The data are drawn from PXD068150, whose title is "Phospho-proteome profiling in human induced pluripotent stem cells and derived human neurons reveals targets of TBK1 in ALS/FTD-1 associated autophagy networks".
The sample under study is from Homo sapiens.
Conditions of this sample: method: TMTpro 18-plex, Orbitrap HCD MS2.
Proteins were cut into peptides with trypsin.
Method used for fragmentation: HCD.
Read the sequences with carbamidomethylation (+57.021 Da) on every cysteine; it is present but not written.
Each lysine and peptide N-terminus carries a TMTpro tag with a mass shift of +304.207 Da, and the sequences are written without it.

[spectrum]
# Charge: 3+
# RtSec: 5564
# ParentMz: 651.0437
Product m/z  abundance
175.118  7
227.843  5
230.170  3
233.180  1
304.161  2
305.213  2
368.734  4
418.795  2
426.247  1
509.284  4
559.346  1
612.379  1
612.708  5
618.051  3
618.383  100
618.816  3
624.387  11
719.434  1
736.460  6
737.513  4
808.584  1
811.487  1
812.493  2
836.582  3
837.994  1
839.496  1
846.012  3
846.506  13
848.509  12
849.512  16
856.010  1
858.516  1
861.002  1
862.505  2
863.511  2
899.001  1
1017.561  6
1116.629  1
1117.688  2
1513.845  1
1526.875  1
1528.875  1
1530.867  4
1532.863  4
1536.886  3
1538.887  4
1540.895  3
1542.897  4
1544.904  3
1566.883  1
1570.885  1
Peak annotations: 175.118 [y1+] | 304.161 [y2+] | 736.460 [y3+] | 368.734 [y3++] | 426.247 [y4++] | 737.513 [b1+] | 836.582 [b2+] | 418.795 [b2++] | 719.434 [y3-NH3+] | 1017.561 [y6-H3PO4+] | 509.284 [y6-H3PO4++] | 1116.629 [y7-H3PO4+] | 1117.688 [b5-H3PO4+] | 559.346 [b5-H3PO4++] | 808.584 [a2+] | 618.383 [p-H3PO4+++] | 305.213 [tag ion]
Putative peptide: KVPS(ph)DKER
P(correct): 99%
Mass error: -1.5 ppm
Cleavages seen: 6 of 7
Source protein: F-actin-uncapping protein LRRC16A (CARMIL1, Q5VZK9)
Taxon: Homo sapiens
Order not shown by the fragments: P3-S4